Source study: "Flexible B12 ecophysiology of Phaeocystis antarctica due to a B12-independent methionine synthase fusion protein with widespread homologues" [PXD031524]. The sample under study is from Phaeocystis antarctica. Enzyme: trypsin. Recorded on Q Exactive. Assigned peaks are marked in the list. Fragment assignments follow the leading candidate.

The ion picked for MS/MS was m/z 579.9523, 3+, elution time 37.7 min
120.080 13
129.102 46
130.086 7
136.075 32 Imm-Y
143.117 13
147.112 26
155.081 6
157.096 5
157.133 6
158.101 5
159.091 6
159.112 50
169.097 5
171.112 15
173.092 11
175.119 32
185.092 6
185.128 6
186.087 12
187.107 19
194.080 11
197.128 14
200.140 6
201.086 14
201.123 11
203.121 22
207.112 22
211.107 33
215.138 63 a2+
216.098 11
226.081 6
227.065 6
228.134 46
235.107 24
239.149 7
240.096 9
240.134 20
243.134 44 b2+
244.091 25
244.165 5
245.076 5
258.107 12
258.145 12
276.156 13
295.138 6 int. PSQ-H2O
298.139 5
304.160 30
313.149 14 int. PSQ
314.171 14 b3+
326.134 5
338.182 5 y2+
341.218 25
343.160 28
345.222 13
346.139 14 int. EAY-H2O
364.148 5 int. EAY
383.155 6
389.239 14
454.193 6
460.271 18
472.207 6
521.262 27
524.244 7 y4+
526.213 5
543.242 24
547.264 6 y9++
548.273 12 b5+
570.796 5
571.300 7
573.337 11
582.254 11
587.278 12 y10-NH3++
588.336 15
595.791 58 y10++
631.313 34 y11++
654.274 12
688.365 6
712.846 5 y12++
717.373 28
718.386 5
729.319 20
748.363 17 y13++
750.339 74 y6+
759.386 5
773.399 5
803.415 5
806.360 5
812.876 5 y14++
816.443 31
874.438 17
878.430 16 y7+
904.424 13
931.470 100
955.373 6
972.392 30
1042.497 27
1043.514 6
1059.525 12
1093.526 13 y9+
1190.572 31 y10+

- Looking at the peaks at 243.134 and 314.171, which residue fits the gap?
  Delta = 71.037; match: alanine (A) (residue mass 71.037).

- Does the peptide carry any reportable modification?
  No modifications to list.

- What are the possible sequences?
  IEAYAPSQKPEGERY, probability 99%